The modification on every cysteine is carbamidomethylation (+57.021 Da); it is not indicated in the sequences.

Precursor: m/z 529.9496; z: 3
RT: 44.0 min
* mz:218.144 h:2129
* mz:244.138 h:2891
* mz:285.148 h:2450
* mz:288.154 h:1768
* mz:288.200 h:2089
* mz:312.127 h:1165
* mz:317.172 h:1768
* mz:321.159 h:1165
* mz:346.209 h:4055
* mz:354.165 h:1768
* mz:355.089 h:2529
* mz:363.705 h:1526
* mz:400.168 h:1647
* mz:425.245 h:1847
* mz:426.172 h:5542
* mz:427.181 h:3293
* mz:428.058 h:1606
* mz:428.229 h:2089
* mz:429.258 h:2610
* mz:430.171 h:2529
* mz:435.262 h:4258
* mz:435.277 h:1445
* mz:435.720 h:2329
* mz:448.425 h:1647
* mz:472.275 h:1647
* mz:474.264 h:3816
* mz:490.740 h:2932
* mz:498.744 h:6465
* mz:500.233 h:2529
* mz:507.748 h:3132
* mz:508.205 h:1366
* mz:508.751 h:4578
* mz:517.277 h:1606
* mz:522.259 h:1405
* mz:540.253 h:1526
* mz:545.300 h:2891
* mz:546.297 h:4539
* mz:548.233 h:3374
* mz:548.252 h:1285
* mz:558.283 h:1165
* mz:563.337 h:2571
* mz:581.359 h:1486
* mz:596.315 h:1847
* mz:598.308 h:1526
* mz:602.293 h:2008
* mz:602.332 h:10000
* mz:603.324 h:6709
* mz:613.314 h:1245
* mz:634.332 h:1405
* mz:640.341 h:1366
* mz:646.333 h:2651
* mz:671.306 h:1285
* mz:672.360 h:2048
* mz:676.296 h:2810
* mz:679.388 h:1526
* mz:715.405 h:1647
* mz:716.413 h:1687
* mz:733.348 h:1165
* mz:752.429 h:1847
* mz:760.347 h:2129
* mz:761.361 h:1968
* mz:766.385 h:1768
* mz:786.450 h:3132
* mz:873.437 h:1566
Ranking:
#1 ELSDLMLALGAQAGAK - 90%
Mods: none; Formula: C68H118N18O23S; Theoretical neutral mass: 1586.8338 Da; Matched intensity: 21%
Peak labels: y7 602.33 | y4 346.21 | y5 474.26 | b4-H2O 427.18 | y9 786.45 | y6 545.30 | y8 715.41 | b8 873.44 | b6-H2O 671.31 | b5 558.28

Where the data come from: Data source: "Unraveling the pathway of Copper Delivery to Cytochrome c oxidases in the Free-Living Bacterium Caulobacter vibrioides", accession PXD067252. Source species: Caulobacter vibrioides NA1000. Recorded for this sample: strain: NA1000; material: whole cells. The proteins underwent trypsin digestion. Measurements were performed with timsTOF Pro as the instrument.